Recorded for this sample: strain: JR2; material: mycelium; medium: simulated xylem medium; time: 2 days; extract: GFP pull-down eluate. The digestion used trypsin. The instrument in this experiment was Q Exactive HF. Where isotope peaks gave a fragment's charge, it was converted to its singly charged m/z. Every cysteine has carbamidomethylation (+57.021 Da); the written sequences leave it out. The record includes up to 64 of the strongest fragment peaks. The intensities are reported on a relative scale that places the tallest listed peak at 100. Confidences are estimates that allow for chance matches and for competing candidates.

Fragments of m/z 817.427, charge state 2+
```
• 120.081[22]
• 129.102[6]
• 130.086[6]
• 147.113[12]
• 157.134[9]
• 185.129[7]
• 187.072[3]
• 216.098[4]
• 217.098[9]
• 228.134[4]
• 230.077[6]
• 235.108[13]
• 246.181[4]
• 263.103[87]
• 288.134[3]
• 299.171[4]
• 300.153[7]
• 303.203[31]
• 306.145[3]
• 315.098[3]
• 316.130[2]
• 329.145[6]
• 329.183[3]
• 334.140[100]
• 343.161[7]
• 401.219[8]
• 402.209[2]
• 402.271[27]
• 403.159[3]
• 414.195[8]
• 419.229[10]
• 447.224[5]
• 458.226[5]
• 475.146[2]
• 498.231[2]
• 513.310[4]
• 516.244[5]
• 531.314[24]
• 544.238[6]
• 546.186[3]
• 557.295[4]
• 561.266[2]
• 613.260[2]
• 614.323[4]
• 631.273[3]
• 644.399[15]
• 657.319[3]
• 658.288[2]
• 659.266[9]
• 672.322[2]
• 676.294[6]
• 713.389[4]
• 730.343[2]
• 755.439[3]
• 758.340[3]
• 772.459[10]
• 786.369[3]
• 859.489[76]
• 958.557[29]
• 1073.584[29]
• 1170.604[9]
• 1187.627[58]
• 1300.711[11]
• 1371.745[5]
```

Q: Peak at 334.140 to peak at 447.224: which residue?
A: The gap amounts to 113.084; the matching residue is leucine or isoleucine (L/I) at residue mass 113.084.

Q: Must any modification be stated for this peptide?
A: No, nothing to report.

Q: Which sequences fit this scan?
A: FDALNDVSQIEVGVK, probability 99%

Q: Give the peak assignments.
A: b3+ at 334.140, b2+ at 263.103, y8+ at 859.489, y11+ at 1187.627, y3+ at 303.203, y9+ at 958.557, y10+ at 1073.584, y4+ at 402.271, y5+ at 531.314, immonium F at 120.081, y6+ at 644.399, a2+ at 235.108, y1+ at 147.113, y12+ at 1300.711, y7+ at 772.459, a4+ at 419.229, internal AL-CO at 157.134, b6-NH3+ at 659.266, y11-NH3+ at 1170.604, internal DAL at 300.153, internal LND at 343.161, internal AL at 185.129, internal NDV at 329.145, b5-NH3+ at 544.238, b6+ at 676.294, y1-NH3+ at 130.086, internal ND at 230.077, y1-H2O+ at 129.102, y13+ at 1371.745, internal SQIE at 458.226, b4+ at 447.224, internal SQ at 216.098, internal LN at 228.134, y2+ at 246.181, internal ALN at 299.171, internal DA at 187.072, a3+ at 306.145, internal SQI at 329.183, b7-NH3+ at 758.340, b6-H2O+ at 658.288, b5+ at 561.266, b3-H2O+ at 316.130

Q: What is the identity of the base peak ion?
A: m/z 334.140 = b3+; the first 3 residues (FDA), charge 1+.